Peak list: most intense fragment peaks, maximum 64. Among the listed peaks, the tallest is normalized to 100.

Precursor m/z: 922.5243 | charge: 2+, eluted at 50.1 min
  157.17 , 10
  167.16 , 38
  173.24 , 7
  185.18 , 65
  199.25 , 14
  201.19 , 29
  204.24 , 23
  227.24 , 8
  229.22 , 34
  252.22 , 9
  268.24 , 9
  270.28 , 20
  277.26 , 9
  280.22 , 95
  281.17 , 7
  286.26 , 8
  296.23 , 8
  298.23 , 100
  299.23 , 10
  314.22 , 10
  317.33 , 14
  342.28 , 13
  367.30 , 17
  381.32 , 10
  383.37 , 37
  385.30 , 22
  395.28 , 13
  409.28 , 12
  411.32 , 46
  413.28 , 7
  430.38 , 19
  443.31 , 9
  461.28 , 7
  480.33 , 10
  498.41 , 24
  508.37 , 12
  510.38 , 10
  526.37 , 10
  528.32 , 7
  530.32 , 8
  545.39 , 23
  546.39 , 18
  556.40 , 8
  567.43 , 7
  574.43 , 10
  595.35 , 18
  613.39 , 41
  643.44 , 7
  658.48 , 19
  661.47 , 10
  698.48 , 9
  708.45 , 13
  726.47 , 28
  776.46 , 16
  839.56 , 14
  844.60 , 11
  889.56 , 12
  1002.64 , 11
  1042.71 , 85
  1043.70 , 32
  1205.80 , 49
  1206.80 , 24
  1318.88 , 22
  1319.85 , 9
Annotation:
y2 204.24
y3 317.33
y4 430.38
y5 545.39
y6 658.48
y8 844.60
y10 1042.71
y11 1205.80
y12 1318.88
b2 229.22
b4 413.28
b5 526.37
y5-NH3 528.32
b4-H2O 395.28
b5-H2O 508.37
a2 201.19
a3 298.23
a4 385.30
a5 498.41
y10 iso1 1043.70
y11 iso1 1206.80
y12 iso1 1319.85
Suggested sequence: VEPSIIYPTSVIDLIGK
Chance of being right: 99%
Formula: C86H142N18O26
Matched intensity: 45%
Backbone bonds with an ion: 11 of 16
Source protein: Larval-specific very high density lipoprotein precursor (726182, A0A7M6UWP8)
Neutral mass: 1843.034 Da
Order not fixed by the main ion series: V1-E2, P3-S4, P8-T9, S10-V11, G16-K17

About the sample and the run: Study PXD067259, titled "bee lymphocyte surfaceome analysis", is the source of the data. The sample originates from Apis mellifera. Sample conditions: material: hemocytes; extract: cell-surface tryptic shaving peptides. Peptides were generated by digestion with trypsin. MS2 spectra: HCD, acquired on Orbitrap Exploris 240. Fragment masses are of low resolution, good to about 0.5 m/z.